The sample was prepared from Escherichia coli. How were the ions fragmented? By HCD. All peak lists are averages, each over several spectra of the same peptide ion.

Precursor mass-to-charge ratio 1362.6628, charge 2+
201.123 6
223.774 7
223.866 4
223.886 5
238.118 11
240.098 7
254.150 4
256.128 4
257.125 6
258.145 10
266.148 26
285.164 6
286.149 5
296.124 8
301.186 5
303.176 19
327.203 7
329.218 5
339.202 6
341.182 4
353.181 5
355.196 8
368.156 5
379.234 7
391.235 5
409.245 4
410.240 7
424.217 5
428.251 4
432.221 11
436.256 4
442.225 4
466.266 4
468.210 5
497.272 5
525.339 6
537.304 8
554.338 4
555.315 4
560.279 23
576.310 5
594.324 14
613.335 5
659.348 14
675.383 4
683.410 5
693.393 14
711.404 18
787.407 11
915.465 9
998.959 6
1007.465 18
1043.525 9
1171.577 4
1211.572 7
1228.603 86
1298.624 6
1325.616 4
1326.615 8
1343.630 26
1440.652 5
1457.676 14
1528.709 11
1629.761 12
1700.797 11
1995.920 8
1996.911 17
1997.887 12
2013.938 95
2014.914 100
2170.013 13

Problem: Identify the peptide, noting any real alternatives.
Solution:
  ASPVSLGVPSEATANN(deam)GQQQQVQEQR (very strong, 99%)

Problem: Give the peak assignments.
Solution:
201.123	int. SL
238.118	b3-H2O
254.150	int. GVP
256.128	b3
257.125	int. QQ
258.145	int. SLG
285.164	y2-H2O
286.149	y2-NH3
303.176	y2
327.203	a4
341.182	int. GVPS
355.196	b4
424.217	b5-H2O
432.221	y3
442.225	b5
537.304	b6-H2O
555.315	b6
560.279	y4
594.324	b7-H2O
659.348	y5
683.410	a8
693.393	b8-H2O
711.404	b8
787.407	y6
915.465	y7
998.959	y18-NH3²⁺
1007.465	y18²⁺
1043.525	y8
1171.577	y9
1211.572	y10-NH3
1228.603	y10
1325.616	y11-H2O
1326.615	y11-NH3
1343.630	y11
1440.652	y12-NH3
1457.676	y12
1528.709	y13
1629.761	y14
1700.797	y15
1995.920	y18-H2O
1996.911	y18-NH3
1997.887	y18-NH3+i
2013.938	y18
2014.914	y18+i
2170.013	y20

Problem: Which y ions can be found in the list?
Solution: y2, y3, y4, y5, y6, y7, y8, y9, y10, y11, y12, y13, y14, y15, y18 and y20.

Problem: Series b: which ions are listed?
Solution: b3, b4, b5, b6 and b8.

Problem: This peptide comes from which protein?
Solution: Anti-sigma-E factor RseA (rseA, P0AFX7), residues 145 to 170.

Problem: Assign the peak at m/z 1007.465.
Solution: m/z 1007.465 is y18²⁺: the last 18 residues (PSEATANNGQQQQVQEQR), charge 2+.